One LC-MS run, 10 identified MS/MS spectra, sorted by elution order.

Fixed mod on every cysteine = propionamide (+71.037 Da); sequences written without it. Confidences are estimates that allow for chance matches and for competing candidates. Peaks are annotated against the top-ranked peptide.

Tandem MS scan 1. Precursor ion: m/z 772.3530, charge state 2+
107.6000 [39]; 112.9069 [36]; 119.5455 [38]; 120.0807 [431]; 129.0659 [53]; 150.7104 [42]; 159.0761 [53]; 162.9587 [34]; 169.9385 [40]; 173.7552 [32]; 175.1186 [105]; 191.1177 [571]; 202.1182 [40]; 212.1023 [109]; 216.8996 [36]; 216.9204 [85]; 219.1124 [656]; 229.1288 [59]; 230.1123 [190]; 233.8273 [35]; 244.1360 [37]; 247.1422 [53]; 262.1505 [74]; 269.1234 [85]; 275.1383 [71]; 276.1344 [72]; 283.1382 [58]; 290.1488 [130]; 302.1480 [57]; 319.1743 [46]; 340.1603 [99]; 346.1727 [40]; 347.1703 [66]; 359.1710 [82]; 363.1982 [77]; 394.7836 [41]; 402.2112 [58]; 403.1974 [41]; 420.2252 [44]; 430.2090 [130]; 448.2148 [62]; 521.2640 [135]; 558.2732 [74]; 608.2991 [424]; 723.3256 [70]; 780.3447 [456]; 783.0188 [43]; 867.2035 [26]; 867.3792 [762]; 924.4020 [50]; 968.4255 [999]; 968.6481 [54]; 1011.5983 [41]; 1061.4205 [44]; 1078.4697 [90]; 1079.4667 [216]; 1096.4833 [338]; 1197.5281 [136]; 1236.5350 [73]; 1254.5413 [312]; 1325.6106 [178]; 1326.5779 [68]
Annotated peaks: 175.1186 (y1 +R) | 262.1505 (y2 +S) | 363.1982 (y3 +T) | 521.2640 (y5 +GT) | 608.2991 (y6 +S) | 723.3256 (y7 +D) | 780.3447 (y8 +G) | 867.3792 (y9 +S) | 968.4255 (y10 +T) | 1096.4833 (y11 +Q) | 1197.5281 (y12 +T) | 1254.5413 (y13 +G) | 219.1124 (b2 +AF) | 290.1488 (b3 +A) | 347.1703 (b4 +G) | 448.2148 (b5 +T) | 346.1727 (y3-17) | 1078.4697 (y11-18) | 1079.4667 (y11-17) | 1236.5350 (y13-18) | 430.2090 (b5-18) | 191.1177 (a2) | 319.1743 (a4) | 420.2252 (a5) | 129.0659 (internal AG) | 159.0761 (internal GT) | 202.1182 (internal TQ-28) | 212.1023 (internal TQ-18) | 230.1123 (internal TQ) | 276.1344 (internal FAG) | 120.0807 (imm. F)
Peptide call: AFAGTQTSGDSGTTSR
Confidence in the match: secure
Theoretical neutral mass: 1542.6910 Da; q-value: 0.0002; Neutral mass: 1542.691 Da

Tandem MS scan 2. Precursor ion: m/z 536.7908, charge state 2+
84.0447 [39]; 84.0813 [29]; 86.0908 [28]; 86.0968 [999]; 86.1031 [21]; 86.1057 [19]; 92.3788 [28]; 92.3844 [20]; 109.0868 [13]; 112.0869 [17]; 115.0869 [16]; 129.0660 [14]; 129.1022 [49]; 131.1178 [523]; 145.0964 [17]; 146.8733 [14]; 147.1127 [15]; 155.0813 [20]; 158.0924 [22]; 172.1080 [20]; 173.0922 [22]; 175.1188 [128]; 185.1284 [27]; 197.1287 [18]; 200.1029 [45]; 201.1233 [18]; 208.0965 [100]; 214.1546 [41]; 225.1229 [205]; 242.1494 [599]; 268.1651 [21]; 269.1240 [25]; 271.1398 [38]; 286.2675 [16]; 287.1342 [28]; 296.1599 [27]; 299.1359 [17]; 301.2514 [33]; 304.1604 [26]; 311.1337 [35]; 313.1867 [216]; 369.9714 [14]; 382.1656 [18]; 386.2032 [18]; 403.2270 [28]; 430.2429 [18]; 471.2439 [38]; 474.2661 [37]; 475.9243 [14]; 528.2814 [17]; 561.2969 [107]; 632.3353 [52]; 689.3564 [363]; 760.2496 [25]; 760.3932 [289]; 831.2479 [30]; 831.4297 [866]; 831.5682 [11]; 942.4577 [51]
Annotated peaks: 175.1188 (y1 +R) | 304.1604 (y2 +E) | 403.2270 (y3 +V) | 474.2661 (y4 +A) | 561.2969 (y5 +S) | 632.3353 (y6 +A) | 689.3564 (y7 +G) | 760.3932 (y8 +A) | 831.4297 (y9 +A) | 242.1494 (b2 +LQ) | 313.1867 (b3 +A) | 158.0924 (y1-17) | 287.1342 (y2-17) | 386.2032 (y3-17) | 942.4577 (y10-17) | 471.2439 (y10-18(2+)) | 225.1229 (b2-17) | 296.1599 (b3-17) | 214.1546 (a2) | 528.2814 (parent-17(2+)) | 129.0660 (internal AG) | 172.1080 (internal QA-28) | 200.1029 (internal QA) | 271.1398 (internal QAA) | 84.0447 (imm. E-18) | 86.0968 (imm. L/I) | 112.0869 (imm. R-17)
Peptide call: LQAAGASAVER
Confidence in the match: secure
Theoretical neutral mass: 1071.5673 Da; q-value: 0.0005; Protein match: Ubiquitin-like domain-containing protein (PANT1444_LOCUS358, A0A7S0H5B8); Neutral mass: 1071.567 Da

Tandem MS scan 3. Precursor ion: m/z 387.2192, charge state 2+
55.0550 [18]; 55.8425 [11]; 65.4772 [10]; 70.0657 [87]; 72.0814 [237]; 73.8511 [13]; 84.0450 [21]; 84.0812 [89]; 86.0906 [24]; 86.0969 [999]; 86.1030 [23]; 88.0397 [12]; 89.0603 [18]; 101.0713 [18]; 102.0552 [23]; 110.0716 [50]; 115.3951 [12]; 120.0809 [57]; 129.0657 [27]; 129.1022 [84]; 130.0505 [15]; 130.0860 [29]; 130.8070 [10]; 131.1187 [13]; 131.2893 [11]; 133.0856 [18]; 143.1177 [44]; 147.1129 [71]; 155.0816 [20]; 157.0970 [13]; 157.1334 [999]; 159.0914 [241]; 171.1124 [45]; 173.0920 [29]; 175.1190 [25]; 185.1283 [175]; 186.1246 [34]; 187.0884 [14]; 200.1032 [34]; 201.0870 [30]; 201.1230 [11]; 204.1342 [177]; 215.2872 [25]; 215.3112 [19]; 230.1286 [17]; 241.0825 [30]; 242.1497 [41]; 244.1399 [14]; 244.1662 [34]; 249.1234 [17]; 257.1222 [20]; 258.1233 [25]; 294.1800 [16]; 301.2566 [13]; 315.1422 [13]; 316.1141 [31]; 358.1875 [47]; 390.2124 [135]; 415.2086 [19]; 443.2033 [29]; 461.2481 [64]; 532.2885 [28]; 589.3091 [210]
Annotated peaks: 147.1129 (y1 +K) | 204.1342 (y2 +G) | 390.2124 (y3 +W) | 461.2481 (y4 +A) | 532.2885 (y5 +A) | 589.3091 (y6 +G) | 185.1283 (b2 +AL) | 242.1497 (b3 +G) | 129.1022 (y1-18) | 130.0860 (y1-17) | 186.1246 (y2-18) | 157.1334 (a2) | 101.0713 (internal GA-28) | 129.0657 (internal GA) | 143.1177 (internal LG-28) | 171.1124 (internal LG) | 200.1032 (internal GAA) | 230.1286 (internal AW-28) | 258.1233 (internal AW) | 315.1422 (internal AWG) | 84.0812 (imm. K-17) | 86.0969 (imm. L/I) | 159.0914 (imm. W)
Peptide call: ALGAAWGK
Confidence in the match: secure
Theoretical neutral mass: 772.4232 Da; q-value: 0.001; Protein match: HMG box domain-containing protein (PANT1444_LOCUS3677, A0A7S0HFJ1); Neutral mass: 772.424 Da

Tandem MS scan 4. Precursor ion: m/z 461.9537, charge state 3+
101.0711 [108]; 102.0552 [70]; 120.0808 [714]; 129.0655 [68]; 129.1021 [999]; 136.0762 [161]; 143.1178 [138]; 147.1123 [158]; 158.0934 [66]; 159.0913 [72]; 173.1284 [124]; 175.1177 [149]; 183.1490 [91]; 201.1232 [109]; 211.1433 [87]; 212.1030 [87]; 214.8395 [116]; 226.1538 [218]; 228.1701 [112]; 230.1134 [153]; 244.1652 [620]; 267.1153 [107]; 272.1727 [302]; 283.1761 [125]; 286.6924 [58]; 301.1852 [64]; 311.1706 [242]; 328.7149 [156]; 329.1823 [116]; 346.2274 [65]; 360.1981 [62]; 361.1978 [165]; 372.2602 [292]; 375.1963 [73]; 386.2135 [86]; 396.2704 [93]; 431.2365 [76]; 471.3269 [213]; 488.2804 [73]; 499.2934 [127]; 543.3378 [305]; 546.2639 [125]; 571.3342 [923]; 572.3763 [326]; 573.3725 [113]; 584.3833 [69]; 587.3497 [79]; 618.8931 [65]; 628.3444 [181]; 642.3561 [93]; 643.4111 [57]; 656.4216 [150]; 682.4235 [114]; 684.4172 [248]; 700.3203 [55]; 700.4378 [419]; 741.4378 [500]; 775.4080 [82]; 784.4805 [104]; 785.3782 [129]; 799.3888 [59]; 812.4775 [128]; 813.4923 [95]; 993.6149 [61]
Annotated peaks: 147.1123 (y1 +K) | 244.1652 (y2 +P) | 372.2602 (y3 +K) | 471.3269 (y4 +V) | 572.3763 (y5 +T) | 286.6924 (y5(2+)) | 643.4111 (y6 +A) | 700.4378 (y7 +G) | 618.8931 (y12(2+)) | 361.1978 (b3 +FGR) | 571.3342 (b5 +PL) | 684.4172 (b6 +L) | 741.4378 (b7 +G) | 812.4775 (b8 +A) | 129.1021 (y1-18) | 226.1538 (y2-18) | 682.4235 (y7-18) | 543.3378 (a5) | 656.4216 (a6) | 784.4805 (a8) | 101.0711 (internal GA-28) | 129.0655 (internal GA) | 173.1284 (internal TV-28) | 183.1490 (internal PL-28) | 201.1232 (internal TV) | 211.1433 (internal PL) | 212.1030 (internal GAT-18) | 228.1701 (internal VK) | 230.1134 (internal GAT) | 329.1823 (internal GATV) | 120.0808 (imm. F)
Peptide call: FGRPLLGATVKPK
Confidence in the match: secure
Theoretical neutral mass: 1382.8398 Da; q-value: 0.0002; Neutral mass: 1382.839 Da

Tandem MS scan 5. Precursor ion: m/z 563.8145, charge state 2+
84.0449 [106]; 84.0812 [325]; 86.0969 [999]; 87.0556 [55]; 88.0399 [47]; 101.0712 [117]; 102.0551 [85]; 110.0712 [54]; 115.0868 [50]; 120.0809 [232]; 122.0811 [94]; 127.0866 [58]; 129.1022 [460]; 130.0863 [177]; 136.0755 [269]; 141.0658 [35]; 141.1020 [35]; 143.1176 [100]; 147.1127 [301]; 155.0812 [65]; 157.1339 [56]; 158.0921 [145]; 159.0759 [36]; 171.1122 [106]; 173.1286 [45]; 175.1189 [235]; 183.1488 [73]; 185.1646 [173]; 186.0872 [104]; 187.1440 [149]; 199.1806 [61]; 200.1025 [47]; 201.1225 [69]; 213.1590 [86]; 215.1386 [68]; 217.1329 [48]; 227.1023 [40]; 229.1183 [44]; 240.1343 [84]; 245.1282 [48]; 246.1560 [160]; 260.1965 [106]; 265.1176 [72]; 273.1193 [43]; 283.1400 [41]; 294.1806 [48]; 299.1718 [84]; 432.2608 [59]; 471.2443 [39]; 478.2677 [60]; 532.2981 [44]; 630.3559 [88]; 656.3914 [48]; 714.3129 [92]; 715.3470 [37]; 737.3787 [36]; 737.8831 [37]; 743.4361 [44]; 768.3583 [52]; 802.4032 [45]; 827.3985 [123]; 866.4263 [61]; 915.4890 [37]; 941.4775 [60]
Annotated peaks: 175.1189 (y1 +R) | 630.3559 (y6) | 743.4361 (y7 +I) | 283.1400 (b4) | 158.0921 (y1-17) | 101.0712 (a2) | 84.0449 (imm. E-18) | 86.0969 (imm. L/I) | 102.0551 (imm. E)
Peptide call: AGPGTIAEAAIR
Confidence in the match: probable
Theoretical neutral mass: 1125.6142 Da; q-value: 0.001; Protein match: monogalactosyldiacylglycerol synthase (PANT1444_LOCUS1247, A0A7S0HC90); Neutral mass: 1125.614 Da

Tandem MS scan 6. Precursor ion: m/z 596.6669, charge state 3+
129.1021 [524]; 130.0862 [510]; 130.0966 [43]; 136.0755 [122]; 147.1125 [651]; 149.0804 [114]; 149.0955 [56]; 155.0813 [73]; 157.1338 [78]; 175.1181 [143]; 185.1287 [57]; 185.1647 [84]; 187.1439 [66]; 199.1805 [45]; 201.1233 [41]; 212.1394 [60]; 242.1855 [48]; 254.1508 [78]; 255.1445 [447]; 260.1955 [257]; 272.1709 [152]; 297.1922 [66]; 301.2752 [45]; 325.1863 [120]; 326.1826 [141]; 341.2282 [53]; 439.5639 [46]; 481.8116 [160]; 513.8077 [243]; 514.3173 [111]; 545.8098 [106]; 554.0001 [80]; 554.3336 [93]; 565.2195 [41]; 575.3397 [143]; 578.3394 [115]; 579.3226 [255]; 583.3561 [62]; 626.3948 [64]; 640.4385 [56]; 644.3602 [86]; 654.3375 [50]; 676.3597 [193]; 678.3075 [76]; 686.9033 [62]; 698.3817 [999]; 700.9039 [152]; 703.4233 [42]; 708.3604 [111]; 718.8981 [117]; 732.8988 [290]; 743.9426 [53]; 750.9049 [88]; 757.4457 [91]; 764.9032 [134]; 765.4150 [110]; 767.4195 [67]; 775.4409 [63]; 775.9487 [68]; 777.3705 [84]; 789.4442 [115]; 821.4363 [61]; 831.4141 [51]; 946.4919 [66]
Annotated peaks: 147.1125 (y1 +K) | 260.1955 (y2 +L) | 187.1439 (y3(2+) +L) | 640.4385 (y6 +PVA) | 545.8098 (y9(2+) +M[Oxidation]RM[Oxidation]) | 185.1287 (b2 +AL) | 341.2282 (b3 +R) | 583.3561 (b5 +LE) | 698.3817 (b6 +D) | 708.3604 (b12(2+)) | 764.9032 (b13(2+) +L) | 821.4363 (b14(2+) +L) | 129.1021 (y1-18) | 130.0862 (y1-17) | 242.1855 (y2-18) | 513.8077 (y9-64(2+)) | 157.1338 (a2)
Peptide call: ALRLEDM[Oxidation]RM[Oxidation]PVALLK
Confidence in the match: secure
Theoretical neutral mass: 1786.9797 Da; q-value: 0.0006; Neutral mass: 1786.979 Da

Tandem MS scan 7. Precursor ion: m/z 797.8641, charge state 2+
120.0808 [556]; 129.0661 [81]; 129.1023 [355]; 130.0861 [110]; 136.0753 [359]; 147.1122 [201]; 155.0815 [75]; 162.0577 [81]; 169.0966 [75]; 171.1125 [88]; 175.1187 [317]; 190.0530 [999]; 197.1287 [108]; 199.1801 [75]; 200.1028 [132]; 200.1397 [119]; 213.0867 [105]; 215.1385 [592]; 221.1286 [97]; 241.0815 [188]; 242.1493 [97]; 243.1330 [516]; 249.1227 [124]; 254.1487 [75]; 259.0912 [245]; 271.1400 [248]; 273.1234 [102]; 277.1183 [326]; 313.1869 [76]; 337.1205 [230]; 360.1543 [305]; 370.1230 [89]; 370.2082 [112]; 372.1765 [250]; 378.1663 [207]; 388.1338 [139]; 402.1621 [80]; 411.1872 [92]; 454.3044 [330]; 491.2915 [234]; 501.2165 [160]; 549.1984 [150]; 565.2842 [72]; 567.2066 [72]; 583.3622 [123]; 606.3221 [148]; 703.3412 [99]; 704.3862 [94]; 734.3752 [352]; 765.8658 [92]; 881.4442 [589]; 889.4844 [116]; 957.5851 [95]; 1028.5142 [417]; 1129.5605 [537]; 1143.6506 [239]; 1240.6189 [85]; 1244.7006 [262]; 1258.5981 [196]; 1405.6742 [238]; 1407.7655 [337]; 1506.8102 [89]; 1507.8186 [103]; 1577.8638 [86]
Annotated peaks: 175.1187 (y1 +R) | 491.2915 (y4 +STK) | 606.3221 (y5 +D) | 734.3752 (y6 +Q) | 881.4442 (y7 +F) | 1028.5142 (y8 +F) | 1129.5605 (y9 +T) | 565.2842 (y9(2+)) | 1258.5981 (y10 +E) | 1405.6742 (y11 +F) | 703.3412 (y11(2+)) | 190.0530 (b1 +[Acetyl]-M[Oxidation]) | 337.1205 (b2 +F) | 567.2066 (b4 +ET) | 273.1234 (b2-64) | 402.1621 (b3-64) | 549.1984 (b4-18) | 162.0577 (a1) | 765.8658 (parent-64(2+)) | 221.1286 (internal TF-28) | 249.1227 (internal TF) | 277.1183 (internal FE) | 360.1543 (internal FET-18) | 378.1663 (internal FET) | 120.0808 (imm. F)
Peptide call: [Acetyl]-M[Oxidation]FETFFQDSTKR
Confidence in the match: secure
Theoretical neutral mass: 1593.7133 Da; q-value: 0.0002; Protein match: Protein translocase subunit SecA (secA, A0A891ZNX1); Neutral mass: 1593.714 Da

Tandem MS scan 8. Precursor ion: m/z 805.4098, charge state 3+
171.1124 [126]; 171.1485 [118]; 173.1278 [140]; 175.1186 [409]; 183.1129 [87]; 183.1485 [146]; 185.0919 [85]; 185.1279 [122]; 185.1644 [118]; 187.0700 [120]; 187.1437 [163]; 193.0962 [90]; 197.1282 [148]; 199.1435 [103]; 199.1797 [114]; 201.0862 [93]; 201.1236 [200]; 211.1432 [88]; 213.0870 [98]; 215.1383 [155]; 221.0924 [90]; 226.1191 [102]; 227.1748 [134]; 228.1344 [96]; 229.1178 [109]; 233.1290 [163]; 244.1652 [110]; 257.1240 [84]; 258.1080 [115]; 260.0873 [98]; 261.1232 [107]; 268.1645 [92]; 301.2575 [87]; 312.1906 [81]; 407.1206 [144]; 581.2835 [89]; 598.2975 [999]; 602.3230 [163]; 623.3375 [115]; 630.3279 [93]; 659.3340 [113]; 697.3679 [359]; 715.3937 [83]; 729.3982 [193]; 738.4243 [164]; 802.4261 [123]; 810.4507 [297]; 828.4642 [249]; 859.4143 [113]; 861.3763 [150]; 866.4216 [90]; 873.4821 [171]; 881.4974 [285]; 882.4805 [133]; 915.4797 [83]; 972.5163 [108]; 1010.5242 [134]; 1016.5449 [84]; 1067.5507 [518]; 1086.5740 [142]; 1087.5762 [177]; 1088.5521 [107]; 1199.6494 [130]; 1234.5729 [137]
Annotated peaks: 175.1186 (y1 +R) | 598.2975 (y4 +PYY) | 697.3679 (y5 +V) | 810.4507 (y6 +L) | 1010.5242 (y8 +EA) | 1067.5507 (y9 +G) | 227.1748 (b2 +IL) | 630.3279 (b5 +QQM[Oxidation]) | 729.3982 (b6 +V) | 828.4642 (b7 +V) | 972.5163 (b9 +SG) | 1234.5729 (b11 +DM[Oxidation]) | 199.1797 (a2) | 171.1124 (internal IG) | 171.1485 (internal VV-28) | 185.1279 (internal AL) | 187.0700 (internal GE) | 197.1282 (internal VP) | 199.1435 (internal VV) | 201.0862 (internal EA) | 233.1290 (internal PY-28) | 257.1240 (internal QQ) | 258.1080 (internal GEA) | 260.0873 (internal SGD) | 261.1232 (internal PY) | 407.1206 (internal SGDM[Oxidation])
Peptide call: ILQQM[Oxidation]VVSGDM[Oxidation]IGEALVPYYR
Confidence in the match: secure
Theoretical neutral mass: 2413.2022 Da; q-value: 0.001; Protein match: Uncharacterized protein (PCOR1465_LOCUS1606, A0A7S1HR77); Neutral mass: 2413.208 Da

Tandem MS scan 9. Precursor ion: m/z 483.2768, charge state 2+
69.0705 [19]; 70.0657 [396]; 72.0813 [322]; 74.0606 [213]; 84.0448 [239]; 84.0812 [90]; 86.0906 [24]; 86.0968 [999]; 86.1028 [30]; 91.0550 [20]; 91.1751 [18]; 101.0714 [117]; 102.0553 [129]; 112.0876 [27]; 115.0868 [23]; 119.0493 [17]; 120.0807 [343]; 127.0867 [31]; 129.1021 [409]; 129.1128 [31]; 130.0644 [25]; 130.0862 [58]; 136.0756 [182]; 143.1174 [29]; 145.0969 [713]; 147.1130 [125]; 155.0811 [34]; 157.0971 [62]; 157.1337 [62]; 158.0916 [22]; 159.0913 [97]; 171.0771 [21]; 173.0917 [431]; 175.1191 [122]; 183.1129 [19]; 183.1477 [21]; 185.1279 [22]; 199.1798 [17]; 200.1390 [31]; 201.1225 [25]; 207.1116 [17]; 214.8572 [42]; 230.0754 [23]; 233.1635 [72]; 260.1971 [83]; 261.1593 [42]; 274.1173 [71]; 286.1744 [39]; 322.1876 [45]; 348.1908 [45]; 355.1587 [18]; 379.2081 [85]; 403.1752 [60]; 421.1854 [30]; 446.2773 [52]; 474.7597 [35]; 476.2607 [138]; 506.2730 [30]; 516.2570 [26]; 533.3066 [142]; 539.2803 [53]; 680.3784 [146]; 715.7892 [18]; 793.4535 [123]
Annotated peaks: 147.1130 (y1 +K) | 260.1971 (y2 +L) | 446.2773 (y3 +W) | 533.3066 (y4 +S) | 680.3784 (y5 +F) | 793.4535 (y6 +L) | 173.0917 (b2 +TA) | 286.1744 (b3 +L) | 129.1021 (y1-18) | 130.0862 (y1-17) | 155.0811 (b2-18) | 74.0606 (a1) | 145.0969 (a2) | 474.7597 (parent-17(2+)) | 157.1337 (internal AL-28) | 185.1279 (internal AL) | 233.1635 (internal LF-28) | 261.1593 (internal LF) | 274.1173 (internal SW) | 348.1908 (internal LFS) | 403.1752 (internal FSW-18) | 421.1854 (internal FSW) | 84.0812 (imm. K-17) | 86.0968 (imm. L/I) | 120.0807 (imm. F) | 159.0913 (imm. W)
Peptide call: TALFSWLK
Confidence in the match: secure
Theoretical neutral mass: 964.5382 Da; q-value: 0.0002; Protein match: glutamate--tRNA ligase (PANT1444_LOCUS14954, A0A7S0EZM0); Neutral mass: 964.539 Da

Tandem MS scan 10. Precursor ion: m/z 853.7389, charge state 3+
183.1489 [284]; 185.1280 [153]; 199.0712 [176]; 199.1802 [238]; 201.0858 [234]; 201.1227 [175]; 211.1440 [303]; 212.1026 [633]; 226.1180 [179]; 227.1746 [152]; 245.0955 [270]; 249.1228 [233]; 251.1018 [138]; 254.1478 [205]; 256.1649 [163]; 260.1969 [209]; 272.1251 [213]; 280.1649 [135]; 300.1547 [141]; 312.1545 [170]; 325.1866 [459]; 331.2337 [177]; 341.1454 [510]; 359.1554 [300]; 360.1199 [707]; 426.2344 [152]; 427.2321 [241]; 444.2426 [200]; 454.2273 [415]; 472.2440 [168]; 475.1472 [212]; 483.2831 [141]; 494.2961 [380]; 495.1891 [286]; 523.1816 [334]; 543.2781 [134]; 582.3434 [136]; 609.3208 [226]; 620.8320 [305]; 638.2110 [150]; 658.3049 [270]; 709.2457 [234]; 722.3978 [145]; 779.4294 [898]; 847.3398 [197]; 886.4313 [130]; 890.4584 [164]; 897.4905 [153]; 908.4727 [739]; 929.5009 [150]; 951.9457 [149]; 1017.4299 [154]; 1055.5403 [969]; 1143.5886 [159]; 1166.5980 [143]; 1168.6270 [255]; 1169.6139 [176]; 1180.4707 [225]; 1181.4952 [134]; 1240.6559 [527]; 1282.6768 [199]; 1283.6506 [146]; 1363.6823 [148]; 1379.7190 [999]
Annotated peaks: 260.1969 (y2 +LK) | 331.2337 (y3 +A) | 494.2961 (y4 +Y) | 609.3208 (y5 +D) | 779.4294 (y7 +GL) | 908.4727 (y8 +E) | 1055.5403 (y9 +F) | 1168.6270 (y10 +L) | 1282.6768 (y11 +N) | 1379.7190 (y12 +P) | 272.1251 (b3 +AAE) | 359.1554 (b4 +S) | 472.2440 (b5 +I) | 543.2781 (b6 +A) | 658.3049 (b7 +D) | 1017.4299 (b10 +PM[Oxidation]D) | 1180.4707 (b11 +Y) | 890.4584 (y8-18) | 341.1454 (b4-18) | 454.2273 (b5-18) | 444.2426 (a5) | 185.1280 (internal IA) | 201.0858 (internal AE) | 201.1227 (internal SI) | 212.1026 (internal PN) | 245.0955 (internal PM[Oxidation]) | 300.1547 (internal IAD) | 325.1866 (internal PNL) | 360.1199 (internal DPM[Oxidation]) | 475.1472 (internal DPM[Oxidation]D) | 523.1816 (internal PM[Oxidation]DY)
Peptide call: AAESIADPM[Oxidation]DYPNLFEGLDYALK
Confidence in the match: secure
Theoretical neutral mass: 2558.1887 Da; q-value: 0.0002; Protein match: Beta'-coat protein (PANT1444_LOCUS18586, A0A7S0NDK6); Neutral mass: 2558.195 Da

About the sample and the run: Viral lysates: SDS lysis, SDS-PAGE and in-gel trypsin digestion, 60 min gradient. Cells: SDS lysis, bead beating and sonication, S-Trap in-solution trypsin digestion, 120 min gradient. Nano-LC-MS/MS on Q Exactive Plus or HF, positive mode, data-dependent HCD. Conditions of this sample: method: Q Exactive HF. The digestion used trypsin. Note that fragmentation was by HCD.